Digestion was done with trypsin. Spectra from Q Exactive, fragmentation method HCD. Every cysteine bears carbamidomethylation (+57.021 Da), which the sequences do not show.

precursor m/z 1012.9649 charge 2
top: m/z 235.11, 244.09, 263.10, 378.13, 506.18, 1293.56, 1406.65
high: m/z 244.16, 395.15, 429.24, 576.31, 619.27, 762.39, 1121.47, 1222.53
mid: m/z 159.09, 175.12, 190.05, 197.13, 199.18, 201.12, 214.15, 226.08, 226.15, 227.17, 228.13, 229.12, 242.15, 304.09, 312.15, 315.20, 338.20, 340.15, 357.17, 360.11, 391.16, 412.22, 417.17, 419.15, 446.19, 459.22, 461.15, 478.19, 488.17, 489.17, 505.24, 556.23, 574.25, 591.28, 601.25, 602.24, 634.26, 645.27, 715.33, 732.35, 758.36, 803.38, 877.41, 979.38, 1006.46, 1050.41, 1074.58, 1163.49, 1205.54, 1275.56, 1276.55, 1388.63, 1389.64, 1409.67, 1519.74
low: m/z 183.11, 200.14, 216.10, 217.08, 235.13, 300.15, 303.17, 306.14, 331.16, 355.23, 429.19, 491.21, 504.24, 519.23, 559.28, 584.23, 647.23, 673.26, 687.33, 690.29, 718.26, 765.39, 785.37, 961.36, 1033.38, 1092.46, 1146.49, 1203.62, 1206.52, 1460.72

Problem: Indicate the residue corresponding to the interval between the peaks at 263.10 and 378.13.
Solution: That is a gap of 115.03, so it matches aspartate (D) (residue mass 115.03).

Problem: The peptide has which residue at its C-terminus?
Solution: Lysine, symbol K.

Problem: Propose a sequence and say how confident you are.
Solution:
- DFDQILATDEDWFNAPK, probability 99%

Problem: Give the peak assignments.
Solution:
244.16 → y2
315.20 → y3
429.24 → y4
576.31 → y5
762.39 → y6
877.41 → y7
1006.46 → y8
1121.47 → y9
1222.53 → y10
1293.56 → y11
1406.65 → y12
1519.74 → y13
263.10 → b2
378.13 → b3
506.18 → b4
619.27 → b5
732.35 → b6
803.38 → b7
226.15 → y2-H2O
412.22 → y4-NH3
559.28 → y5-NH3
1275.56 → y11-H2O
1388.63 → y12-H2O
360.11 → b3-H2O
488.17 → b4-H2O
601.25 → b5-H2O
602.24 → b5-NH3
715.33 → b6-NH3
235.11 → a2
478.19 → a4
591.28 → a5
199.18 → internal IL-CO
214.15 → internal QI-CO
216.10 → internal DQ-CO
217.08 → internal TD
227.17 → internal IL
242.15 → internal QI
244.09 → internal DQ
355.23 → internal QIL
357.17 → internal DQI
391.16 → internal FDQ
461.15 → internal TDED
504.24 → internal FDQI
519.23 → internal WFNA
159.09 → imm(W)
1276.55 → y11-H2O isotope
1389.64 → y12-H2O isotope

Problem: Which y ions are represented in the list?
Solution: y2, y3, y4, y5, y6, y7, y8, y9, y10, y11, y12 and y13.